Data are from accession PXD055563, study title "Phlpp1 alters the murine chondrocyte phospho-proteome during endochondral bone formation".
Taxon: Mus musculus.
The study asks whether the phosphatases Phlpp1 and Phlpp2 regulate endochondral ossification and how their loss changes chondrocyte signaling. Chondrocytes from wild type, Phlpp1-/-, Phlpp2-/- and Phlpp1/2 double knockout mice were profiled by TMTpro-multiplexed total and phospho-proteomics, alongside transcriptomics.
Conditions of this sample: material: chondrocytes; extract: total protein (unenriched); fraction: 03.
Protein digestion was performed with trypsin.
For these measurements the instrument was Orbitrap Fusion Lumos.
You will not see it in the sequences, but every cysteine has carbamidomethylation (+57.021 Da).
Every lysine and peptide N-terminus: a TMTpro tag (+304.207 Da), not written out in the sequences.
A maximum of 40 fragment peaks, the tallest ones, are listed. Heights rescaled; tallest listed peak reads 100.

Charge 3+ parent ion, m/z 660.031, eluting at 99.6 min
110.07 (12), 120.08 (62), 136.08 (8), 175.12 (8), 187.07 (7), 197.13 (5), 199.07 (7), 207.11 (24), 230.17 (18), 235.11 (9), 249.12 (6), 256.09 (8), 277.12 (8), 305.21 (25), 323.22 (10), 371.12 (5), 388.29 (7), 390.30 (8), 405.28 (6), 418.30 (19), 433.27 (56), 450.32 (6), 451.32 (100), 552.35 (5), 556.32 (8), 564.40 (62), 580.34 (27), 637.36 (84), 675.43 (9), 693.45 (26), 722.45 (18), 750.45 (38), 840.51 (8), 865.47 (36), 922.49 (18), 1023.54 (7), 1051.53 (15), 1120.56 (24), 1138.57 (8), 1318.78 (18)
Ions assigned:
mz,ion
451.32,y1+
637.36,b3+
120.08,F immonium
564.40,y2+
433.27,b1+
750.45,b4+
865.47,b5+
580.34,b2+
693.45,y3+
305.21,intact tag
1120.56,b8-H2O+
207.11,int(SF-CO)
722.45,a4+
922.49,b6+
1051.53,b7+
675.43,y3-H2O+
235.11,int(SF)
1138.57,b8+
840.51,y4+
277.12,int(FE)
187.07,int(GE)
1023.54,a7+
249.12,int(FE-CO)
405.28,a1+
552.35,a2+
Possible identities: {"QFGIDGESFELK": "99%"}
Modified residues: only the fixed ones
Formula: C78[13C]14H142N16[15N]4O27
Calculated monoisotopic mass: 1977.0704 Da
Explained intensity: 82%
Bonds covered: 11 of 11
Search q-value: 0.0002
Protein: RNA 3'-terminal phosphate cyclase-like protein (Rcl1, Q9JJT0)
Protein positions: 142-153
Order taken from the database: none